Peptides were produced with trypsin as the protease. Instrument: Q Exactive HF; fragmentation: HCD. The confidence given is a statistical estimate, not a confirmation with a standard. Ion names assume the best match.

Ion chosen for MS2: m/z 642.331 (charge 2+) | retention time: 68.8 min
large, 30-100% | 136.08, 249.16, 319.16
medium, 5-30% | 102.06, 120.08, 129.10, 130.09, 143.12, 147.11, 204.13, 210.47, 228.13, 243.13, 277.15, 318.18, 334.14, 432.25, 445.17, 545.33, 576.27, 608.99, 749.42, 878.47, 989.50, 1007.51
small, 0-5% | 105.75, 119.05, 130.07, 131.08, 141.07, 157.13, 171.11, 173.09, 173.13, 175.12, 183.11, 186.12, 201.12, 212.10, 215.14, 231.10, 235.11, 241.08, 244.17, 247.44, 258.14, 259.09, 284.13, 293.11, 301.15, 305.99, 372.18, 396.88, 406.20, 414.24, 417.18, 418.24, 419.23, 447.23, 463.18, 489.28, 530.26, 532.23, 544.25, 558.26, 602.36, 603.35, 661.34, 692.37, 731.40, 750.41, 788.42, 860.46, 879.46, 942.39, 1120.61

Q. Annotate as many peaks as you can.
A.
mz,ion
136.08,imm. Y
249.16,a2
319.16,y3
129.10,y1-18
1007.51,y9
432.25,y4
120.08,imm. F
277.15,b2
204.13,y2
878.47,y8
749.42,y7
147.11,y1
545.33,y5
989.50,y9-18
243.13,int. LE
102.06,imm. E
334.14,int. EGF
130.09,y1-17
318.18,int. GFI
414.24,y4-18
241.08,int. EE-18
215.14,int. LE-28
406.20,b3
447.23,int. EGFI
231.10,int. EE-28
372.18,int. LEE
259.09,int. EE
301.15,y3-18
186.12,y2-18

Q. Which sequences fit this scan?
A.
- YLEEGFIIN[Deamidated]GK	near certain

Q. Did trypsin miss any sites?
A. There are none.